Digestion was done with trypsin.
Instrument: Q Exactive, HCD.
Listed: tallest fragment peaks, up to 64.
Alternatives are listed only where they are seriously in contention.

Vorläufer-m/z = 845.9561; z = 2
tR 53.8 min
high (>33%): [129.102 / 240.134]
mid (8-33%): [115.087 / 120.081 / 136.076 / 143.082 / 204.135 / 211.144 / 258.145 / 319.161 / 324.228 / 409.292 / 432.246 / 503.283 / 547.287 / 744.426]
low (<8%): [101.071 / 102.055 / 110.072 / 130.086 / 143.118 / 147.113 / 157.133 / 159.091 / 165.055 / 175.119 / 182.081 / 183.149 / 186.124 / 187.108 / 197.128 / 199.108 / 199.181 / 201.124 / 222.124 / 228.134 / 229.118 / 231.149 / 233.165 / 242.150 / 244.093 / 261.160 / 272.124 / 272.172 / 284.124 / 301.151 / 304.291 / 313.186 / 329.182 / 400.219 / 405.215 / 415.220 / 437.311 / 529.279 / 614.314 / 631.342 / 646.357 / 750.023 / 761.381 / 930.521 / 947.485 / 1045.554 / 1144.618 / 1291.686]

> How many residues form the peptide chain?
It contains 16 residues.

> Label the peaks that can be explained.
147.113 (y1 +K), 204.135 (y2 +G), 319.161 (y3 +D), 432.246 (y4 +I), 503.283 (y5 +A), 631.342 (y6 +Q), 744.426 (y7 +L), 930.521 (y9 +SV), 1045.554 (y10 +D), 1144.618 (y11 +V), 1291.686 (y12 +F), 143.082 (b2 +AA), 272.124 (b3 +E), 400.219 (b4 +K), 547.287 (b5 +F), 646.357 (b6 +V), 761.381 (b7 +D), 947.485 (b9 +SV), 129.102 (y1-18), 130.086 (y1-17), 186.124 (y2-18), 187.108 (y2-17), 301.151 (y3-18), 415.220 (y4-17), 614.314 (y6-17), 529.279 (b5-18), 115.087 (a2), 201.124 (int. ID-28), 229.118 (int. ID), 240.134 (int. EK-18), 242.150 (int. LQ), 258.145 (int. EK), 313.186 (int. LQA), 329.182 (int. AEK), 405.215 (int. EKF), 101.071 (immonium Q), 102.055 (immonium E), 120.081 (immonium F)

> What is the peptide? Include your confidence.
AAEKFVDSVLQAIDGK (confidence 0.99)

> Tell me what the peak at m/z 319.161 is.
Peak m/z 319.161 -> y3: the last 3 residues (DGK), charge 1+.